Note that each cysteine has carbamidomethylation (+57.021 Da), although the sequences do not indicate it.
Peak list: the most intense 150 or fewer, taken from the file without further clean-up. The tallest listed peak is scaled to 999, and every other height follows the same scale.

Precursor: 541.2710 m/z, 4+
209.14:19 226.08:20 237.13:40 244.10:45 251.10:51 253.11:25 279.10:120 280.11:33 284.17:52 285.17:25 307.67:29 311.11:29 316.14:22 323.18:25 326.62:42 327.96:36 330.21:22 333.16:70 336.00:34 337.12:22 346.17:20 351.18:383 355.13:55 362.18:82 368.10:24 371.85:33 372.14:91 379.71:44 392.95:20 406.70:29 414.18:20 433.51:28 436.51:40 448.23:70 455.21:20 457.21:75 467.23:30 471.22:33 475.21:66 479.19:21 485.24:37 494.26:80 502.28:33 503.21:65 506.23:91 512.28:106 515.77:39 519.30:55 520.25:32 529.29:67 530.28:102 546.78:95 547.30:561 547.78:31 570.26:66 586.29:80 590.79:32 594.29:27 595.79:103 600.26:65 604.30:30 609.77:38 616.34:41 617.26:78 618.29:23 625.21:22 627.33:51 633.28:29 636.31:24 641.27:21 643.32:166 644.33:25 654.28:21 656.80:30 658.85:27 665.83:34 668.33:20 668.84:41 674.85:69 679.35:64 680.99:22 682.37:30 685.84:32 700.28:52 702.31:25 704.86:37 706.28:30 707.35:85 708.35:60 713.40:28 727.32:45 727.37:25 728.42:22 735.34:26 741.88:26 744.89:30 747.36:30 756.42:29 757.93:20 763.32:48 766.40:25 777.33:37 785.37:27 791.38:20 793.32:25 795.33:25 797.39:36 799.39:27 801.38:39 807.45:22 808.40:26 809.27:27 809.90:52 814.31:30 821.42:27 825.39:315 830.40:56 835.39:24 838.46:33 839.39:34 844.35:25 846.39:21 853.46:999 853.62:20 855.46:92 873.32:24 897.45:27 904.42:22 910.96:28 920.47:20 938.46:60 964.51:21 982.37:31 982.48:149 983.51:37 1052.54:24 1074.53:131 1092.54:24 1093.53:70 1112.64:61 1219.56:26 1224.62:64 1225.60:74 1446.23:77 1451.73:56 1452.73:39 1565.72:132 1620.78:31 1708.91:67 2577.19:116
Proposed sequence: NHVPVYDLNQEPLMDIHK
Estimated confidence: firm, 99%
Chemical formula: C96H148N26O29S | Calculated monoisotopic mass: 2161.0626 Da
Peak labels: 284.17 y2, 512.28 y4, 643.32 y5, 756.42 y6, 853.46 y7, 1224.62 y10, 808.40 y13^2+, 351.18 b3, 448.23 b4, 547.30 b5, 825.39 b7, 938.46 b8, 1052.54 b9, 590.79 b10^2+, 964.51 y8-H2O, 1092.54 y9-H2O, 1093.53 y9-NH3, 546.78 y9-H2O^2+, 604.30 y10-NH3^2+, 799.39 y13-H2O^2+, 897.45 y15-H2O^2+, 333.16 b3-H2O, 529.29 b5-H2O, 530.28 b5-NH3, 920.47 b8-H2O, 323.18 a3, 519.30 a5, 797.39 a7, 251.10 internal YD-CO, 279.10 internal YD, 457.21 internal PLMD, 471.22 internal DLNQ, 485.24 internal LNQE, 506.23 internal YDLN, 707.35 internal PLMDIH, 644.33 y5 isotope, 708.35 internal PLMDIH isotope

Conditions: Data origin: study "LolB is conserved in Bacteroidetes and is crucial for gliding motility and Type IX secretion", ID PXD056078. Origin (species): Flavobacterium johnsoniae. Digested with trypsin. Measured on timsTOF Pro.